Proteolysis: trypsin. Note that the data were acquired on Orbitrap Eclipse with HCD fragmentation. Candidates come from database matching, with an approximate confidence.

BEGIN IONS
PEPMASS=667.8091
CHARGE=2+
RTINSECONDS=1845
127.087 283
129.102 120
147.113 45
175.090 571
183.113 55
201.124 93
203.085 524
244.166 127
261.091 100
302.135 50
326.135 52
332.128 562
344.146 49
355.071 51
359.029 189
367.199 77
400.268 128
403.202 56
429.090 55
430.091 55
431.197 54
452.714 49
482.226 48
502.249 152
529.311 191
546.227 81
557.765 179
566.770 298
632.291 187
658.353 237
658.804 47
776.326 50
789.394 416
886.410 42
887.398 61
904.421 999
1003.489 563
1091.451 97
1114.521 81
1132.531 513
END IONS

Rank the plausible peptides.
AMEVDMEERPK 99%

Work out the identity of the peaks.
  129.10 y_1-H2O+
  147.11 y_1+
  175.09 a_2+
  203.09 b_2+
  244.17 y_2+
  261.09 ME internal
  326.14 EVD-H2O internal
  332.13 b_3+
  344.15 EVD internal
  400.27 y_3+
  403.20 a_4+
  431.20 b_4+
  452.71 y_7++
  502.25 y_8++
  529.31 y_4+
  546.23 b_5+
  557.77 y_9-H2O++
  566.77 y_9++
  632.29 y_10++
  658.35 y_5+
  658.80 p-H2O++
  789.39 y_6+
  886.41 y_7-H2O+
  887.40 y_7-NH3+
  904.42 y_7+
  1003.49 y_8+
  1091.45 b_9+
  1114.52 y_9-H2O+
  1132.53 y_9+

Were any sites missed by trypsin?
No missed cleavages.

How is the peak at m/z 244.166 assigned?
That peak, m/z 244.166, is y_2+: the last 2 residues (PK), charge 1+.

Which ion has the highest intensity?
m/z: 904.421 | Ion: y_7+ | Description: the last 7 residues (DMEERPK), charge 1+

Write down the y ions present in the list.
y1, y2, y3, y4, y5, y6, y7, y8, y9 and y10.